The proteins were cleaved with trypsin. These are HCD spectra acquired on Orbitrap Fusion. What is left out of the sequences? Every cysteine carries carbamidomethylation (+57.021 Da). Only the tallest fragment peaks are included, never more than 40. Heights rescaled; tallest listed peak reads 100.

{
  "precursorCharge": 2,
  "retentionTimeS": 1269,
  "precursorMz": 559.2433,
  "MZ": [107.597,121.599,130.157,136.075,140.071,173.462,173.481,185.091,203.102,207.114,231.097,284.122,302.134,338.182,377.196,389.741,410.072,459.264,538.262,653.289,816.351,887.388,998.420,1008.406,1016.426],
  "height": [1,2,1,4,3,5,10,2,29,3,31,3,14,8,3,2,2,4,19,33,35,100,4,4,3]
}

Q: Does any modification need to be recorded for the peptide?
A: No reportable modification.

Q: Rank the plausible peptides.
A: TEAYDAEYR
Est. probability: 0.99

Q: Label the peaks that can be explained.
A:
y2: 338.182
y4: 538.262
y5: 653.289
y6: 816.351
y7: 887.388
y8: 1016.426
b2: 231.097
b3: 302.134
y8-H2O: 998.420
b3-H2O: 284.122
a2: 203.102
imm Y: 136.075